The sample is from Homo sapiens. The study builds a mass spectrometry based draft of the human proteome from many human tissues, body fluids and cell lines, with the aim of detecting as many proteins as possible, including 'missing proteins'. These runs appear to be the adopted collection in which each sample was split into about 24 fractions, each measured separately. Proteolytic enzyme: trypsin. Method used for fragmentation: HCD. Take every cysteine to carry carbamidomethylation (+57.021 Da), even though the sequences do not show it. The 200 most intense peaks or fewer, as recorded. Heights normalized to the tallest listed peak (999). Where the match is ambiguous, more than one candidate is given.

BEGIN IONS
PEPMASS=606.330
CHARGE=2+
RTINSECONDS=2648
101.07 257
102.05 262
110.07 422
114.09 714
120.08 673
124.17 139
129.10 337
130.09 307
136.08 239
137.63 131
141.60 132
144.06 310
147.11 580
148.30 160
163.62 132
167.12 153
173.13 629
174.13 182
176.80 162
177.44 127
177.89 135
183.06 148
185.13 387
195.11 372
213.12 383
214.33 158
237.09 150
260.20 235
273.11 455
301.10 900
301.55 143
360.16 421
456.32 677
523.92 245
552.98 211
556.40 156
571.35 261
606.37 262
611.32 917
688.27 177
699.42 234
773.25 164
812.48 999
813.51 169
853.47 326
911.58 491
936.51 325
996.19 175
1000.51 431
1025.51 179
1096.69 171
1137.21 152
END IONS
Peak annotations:
ion	m/z
y1 +K	147.11
y2 +L	260.20
y4 +PV	456.32
y5 +D	571.35
y6 +Q	699.42
y7 +L	812.48
b2 +[+42.0106]-EE	301.10
y1-H2O	129.10
y1-NH3	130.09
a1	144.06
a2	273.11
Imm-Q	101.07
Imm-E	102.05
Potential peptides: {"[+42.0106]-EEVLQDPVLK": "confident"}
PTMs: acetylation on the N-terminus | Chemical formula: C54H90N12O19 | Bond coverage: 7 of 9 | Neutral mass: 1210.645 Da